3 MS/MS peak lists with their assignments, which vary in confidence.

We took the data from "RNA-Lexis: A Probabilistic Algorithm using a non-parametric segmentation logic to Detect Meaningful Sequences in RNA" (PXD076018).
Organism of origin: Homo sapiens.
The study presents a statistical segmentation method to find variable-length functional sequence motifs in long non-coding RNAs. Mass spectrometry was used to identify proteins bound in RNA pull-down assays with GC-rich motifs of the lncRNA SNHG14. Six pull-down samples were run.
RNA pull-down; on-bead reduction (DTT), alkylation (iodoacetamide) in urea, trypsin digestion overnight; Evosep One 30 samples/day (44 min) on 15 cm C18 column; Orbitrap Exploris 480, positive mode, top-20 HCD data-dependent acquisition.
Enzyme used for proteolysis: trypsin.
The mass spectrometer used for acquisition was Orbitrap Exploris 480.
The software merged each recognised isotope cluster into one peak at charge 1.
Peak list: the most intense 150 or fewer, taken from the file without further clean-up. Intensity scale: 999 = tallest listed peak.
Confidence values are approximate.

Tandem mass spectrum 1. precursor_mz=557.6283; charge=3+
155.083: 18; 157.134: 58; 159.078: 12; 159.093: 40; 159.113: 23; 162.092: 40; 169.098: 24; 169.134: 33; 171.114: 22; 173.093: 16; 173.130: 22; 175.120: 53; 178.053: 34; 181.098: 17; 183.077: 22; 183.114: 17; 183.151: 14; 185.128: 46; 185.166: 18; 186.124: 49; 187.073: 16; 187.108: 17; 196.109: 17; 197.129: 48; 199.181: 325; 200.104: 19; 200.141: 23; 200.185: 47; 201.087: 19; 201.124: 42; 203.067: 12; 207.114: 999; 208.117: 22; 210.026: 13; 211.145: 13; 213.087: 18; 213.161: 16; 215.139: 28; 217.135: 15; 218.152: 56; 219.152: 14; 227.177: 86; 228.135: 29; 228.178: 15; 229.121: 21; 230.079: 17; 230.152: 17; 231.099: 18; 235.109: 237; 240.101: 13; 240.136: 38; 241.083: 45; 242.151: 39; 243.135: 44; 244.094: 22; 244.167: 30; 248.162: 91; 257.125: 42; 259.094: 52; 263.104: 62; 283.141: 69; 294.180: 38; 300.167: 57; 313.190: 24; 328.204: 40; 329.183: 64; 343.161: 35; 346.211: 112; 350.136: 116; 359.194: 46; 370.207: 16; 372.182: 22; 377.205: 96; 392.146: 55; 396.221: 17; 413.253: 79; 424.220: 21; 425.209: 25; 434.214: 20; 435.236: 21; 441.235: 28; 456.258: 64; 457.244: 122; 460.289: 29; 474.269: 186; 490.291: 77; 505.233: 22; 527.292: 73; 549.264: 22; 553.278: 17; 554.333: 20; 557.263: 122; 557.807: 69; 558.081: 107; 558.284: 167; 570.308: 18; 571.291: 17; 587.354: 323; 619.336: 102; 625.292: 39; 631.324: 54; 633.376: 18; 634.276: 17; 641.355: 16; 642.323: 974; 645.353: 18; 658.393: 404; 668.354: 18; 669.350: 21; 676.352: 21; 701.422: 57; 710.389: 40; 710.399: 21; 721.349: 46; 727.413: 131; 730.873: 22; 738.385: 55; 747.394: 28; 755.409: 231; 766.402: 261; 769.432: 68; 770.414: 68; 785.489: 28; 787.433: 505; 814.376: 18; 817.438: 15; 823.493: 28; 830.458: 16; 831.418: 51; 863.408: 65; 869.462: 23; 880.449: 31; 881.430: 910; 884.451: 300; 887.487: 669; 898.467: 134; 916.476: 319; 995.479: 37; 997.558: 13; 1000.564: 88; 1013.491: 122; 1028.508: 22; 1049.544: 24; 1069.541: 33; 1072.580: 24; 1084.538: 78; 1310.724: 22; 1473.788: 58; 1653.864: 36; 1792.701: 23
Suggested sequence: [Carbamidomethyl]-NKLNDLEEALQQAK (45%); NK[Carbamidomethyl]LNDLEEALQQAK (25%)
The doubt is over which residue is modified.
Peak labels (best match): [(218.152, "y_2"), (346.211, "y_3"), (474.269, "y_4"), (587.354, "y_5"), (294.180, "y_5(2+)"), (658.393, "y_6"), (787.433, "y_7"), (916.476, "y_8"), (300.167, "b_2"), (413.253, "b_3"), (527.292, "b_4"), (642.323, "b_5"), (755.409, "b_6"), (884.451, "b_7"), (1013.491, "b_8"), (1084.538, "b_9"), (200.141, "y_2-H2O"), (201.124, "y_2-NH3"), (329.183, "y_3-NH3"), (456.258, "y_4-H2O"), (457.244, "y_4-NH3"), (770.414, "y_7-NH3"), (898.467, "y_8-H2O"), (283.141, "b_2-NH3"), (625.292, "b_5-NH3"), (738.385, "b_6-NH3"), (434.214, "b_7-NH3(2+)"), (995.479, "b_8-H2O"), (727.413, "a_6"), (157.134, "int. AL-CO"), (173.093, "int. EA-CO"), (183.077, "int. EA-H2O"), (185.128, "int. AL"), (200.104, "int. QA"), (201.087, "int. EA"), (215.139, "int. LE-CO"), (228.135, "int. LN"), (229.121, "int. DL"), (230.079, "int. ND"), (231.099, "int. EE-CO"), (241.083, "int. EE-H2O"), (242.151, "int. LQ"), (243.135, "int. LE"), (257.125, "int. QQ"), (259.094, "int. EE"), (313.190, "int. ALQ"), (343.161, "int. LND")]

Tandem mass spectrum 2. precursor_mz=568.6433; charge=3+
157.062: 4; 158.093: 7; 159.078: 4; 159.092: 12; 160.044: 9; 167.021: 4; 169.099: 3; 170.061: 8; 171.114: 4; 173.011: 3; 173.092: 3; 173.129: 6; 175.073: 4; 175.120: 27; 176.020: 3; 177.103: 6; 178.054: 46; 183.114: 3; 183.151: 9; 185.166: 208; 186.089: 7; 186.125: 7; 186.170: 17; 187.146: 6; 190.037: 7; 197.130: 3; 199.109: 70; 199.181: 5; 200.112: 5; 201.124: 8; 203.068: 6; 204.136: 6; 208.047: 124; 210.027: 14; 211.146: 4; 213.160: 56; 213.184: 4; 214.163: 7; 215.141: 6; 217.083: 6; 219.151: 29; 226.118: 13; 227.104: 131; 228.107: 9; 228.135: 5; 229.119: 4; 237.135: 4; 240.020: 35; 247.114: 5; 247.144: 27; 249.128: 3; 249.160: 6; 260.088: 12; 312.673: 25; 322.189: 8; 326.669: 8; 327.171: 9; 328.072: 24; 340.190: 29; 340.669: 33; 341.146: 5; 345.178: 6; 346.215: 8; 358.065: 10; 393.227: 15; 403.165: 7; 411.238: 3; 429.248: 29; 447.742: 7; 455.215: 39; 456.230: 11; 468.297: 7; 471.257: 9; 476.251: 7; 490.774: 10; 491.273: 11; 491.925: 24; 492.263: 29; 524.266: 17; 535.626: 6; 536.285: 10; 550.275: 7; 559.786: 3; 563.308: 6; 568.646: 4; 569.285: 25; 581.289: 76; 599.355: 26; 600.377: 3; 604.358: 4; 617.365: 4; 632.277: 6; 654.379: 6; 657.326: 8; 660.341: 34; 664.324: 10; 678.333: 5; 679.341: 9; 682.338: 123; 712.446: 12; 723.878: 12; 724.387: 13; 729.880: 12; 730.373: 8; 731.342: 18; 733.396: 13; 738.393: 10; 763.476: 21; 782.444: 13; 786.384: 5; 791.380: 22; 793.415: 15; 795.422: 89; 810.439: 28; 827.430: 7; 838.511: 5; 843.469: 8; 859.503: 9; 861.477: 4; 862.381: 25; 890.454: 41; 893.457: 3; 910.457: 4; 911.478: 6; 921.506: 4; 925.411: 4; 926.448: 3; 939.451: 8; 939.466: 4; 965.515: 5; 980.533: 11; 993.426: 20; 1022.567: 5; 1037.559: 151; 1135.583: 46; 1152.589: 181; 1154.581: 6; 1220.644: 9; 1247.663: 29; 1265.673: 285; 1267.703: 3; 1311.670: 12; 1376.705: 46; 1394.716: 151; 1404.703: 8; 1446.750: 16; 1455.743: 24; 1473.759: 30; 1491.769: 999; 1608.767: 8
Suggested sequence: unidentified

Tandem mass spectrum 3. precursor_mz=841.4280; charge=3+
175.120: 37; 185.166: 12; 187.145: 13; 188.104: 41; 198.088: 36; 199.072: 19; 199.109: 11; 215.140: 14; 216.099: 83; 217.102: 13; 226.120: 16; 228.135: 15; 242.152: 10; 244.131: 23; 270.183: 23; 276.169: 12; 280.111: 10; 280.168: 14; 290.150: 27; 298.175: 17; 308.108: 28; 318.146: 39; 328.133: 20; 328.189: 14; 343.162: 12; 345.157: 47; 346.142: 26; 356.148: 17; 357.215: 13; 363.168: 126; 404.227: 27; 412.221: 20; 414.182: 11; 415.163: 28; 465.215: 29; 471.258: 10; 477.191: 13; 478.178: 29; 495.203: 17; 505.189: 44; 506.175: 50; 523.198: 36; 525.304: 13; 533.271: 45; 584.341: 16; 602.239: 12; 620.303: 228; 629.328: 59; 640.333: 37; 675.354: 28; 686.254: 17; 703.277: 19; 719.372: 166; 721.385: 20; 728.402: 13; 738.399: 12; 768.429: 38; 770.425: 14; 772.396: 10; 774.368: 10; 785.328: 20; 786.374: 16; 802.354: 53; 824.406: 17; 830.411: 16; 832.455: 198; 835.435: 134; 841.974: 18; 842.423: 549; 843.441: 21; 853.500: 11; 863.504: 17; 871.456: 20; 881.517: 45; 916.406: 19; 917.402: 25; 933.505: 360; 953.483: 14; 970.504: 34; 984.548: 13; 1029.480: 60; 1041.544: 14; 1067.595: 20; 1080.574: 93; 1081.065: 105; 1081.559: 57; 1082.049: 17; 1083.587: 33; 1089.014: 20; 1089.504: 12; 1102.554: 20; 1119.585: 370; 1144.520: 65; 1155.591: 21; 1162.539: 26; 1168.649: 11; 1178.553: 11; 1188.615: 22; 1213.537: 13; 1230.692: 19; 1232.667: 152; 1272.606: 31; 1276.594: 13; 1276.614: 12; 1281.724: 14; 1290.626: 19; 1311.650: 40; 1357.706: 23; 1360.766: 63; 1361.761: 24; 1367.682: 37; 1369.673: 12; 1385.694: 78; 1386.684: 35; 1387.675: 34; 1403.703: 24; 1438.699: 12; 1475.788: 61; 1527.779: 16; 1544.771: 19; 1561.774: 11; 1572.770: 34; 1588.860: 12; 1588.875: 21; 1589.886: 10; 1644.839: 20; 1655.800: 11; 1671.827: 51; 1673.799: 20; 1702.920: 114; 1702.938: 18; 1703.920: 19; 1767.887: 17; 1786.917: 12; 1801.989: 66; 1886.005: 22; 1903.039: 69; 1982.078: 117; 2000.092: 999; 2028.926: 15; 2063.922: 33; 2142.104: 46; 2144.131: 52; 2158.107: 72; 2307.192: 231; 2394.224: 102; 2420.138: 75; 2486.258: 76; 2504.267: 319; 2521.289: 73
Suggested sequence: QSFC[Carbamidomethyl]PTVNLDKLWTLVSEQTR (99%)
Peak labels: [(175.120, "y_1"), (276.169, "y_2"), (404.227, "y_3"), (533.271, "y_4"), (620.303, "y_5"), (719.372, "y_6"), (832.455, "y_7"), (933.505, "y_8"), (1119.585, "y_9"), (1232.667, "y_10"), (1360.766, "y_11"), (1475.788, "y_12"), (738.399, "y_12(2+)"), (1588.875, "y_13"), (1702.920, "y_14"), (1801.989, "y_15"), (1903.039, "y_16"), (2000.092, "y_17"), (1080.574, "y_18(2+)"), (2307.192, "y_19"), (2394.224, "y_20"), (216.099, "b_2"), (363.168, "b_3"), (523.198, "b_4"), (1290.626, "b_11"), (1403.703, "b_12"), (1102.554, "y_9-NH3"), (1886.005, "y_16-NH3"), (1982.078, "y_17-H2O"), (2142.104, "y_18-H2O"), (1188.615, "y_20-H2O(2+)"), (198.088, "b_2-H2O"), (199.072, "b_2-NH3"), (345.157, "b_3-H2O"), (346.142, "b_3-NH3"), (505.189, "b_4-H2O"), (506.175, "b_4-NH3"), (602.239, "b_5-H2O"), (802.354, "b_7-H2O"), (916.406, "b_8-H2O"), (1029.480, "b_9-H2O"), (1144.520, "b_10-H2O"), (1272.606, "b_11-H2O"), (1385.694, "b_12-H2O"), (1572.770, "b_13-NH3"), (1673.799, "b_14-NH3"), (188.104, "a_2"), (495.203, "a_4"), (835.435, "prec-H2O(3+)"), (187.145, "int. TL-CO"), (199.109, "int. PT"), (215.140, "int. TL"), (228.135, "int. NL"), (244.131, "int. DK"), (280.111, "int. FC[Carbamidomethyl]-CO"), (280.168, "int. PTV-H2O"), (298.175, "int. PTV"), (308.108, "int. FC[Carbamidomethyl]"), (343.162, "int. NLD"), (357.215, "int. LDK"), (412.221, "int. PTVN"), (471.258, "int. NLDK"), (525.304, "int. PTVNL"), (640.333, "int. PTVNLD"), (217.102, "b_2 13C"), (1361.761, "y_11 13C"), (1589.886, "y_13 13C"), (1703.920, "y_14 13C")]